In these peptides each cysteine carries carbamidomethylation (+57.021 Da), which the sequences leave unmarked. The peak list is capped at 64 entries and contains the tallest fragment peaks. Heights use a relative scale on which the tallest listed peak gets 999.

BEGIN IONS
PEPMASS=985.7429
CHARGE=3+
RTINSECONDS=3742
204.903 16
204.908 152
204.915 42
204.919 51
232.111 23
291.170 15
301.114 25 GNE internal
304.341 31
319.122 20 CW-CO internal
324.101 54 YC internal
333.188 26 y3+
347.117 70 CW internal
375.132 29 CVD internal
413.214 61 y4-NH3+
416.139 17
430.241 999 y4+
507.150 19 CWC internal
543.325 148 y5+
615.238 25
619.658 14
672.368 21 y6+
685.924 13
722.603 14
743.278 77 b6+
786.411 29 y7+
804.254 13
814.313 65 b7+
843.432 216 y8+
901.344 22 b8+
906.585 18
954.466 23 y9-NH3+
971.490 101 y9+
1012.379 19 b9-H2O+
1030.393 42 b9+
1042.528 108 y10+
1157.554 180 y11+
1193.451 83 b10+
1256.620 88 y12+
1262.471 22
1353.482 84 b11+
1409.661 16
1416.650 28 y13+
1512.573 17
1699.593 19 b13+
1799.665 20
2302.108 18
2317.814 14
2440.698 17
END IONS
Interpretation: STQCHEASEYCWCVDAQGNEIPGTR (0.99)
Modified residues: only the fixed ones
Error: +1.7 ppm
Bonds covered: 17 of 24

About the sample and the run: Protein digestion was performed with trypsin. Instrument for these spectra: Q Exactive.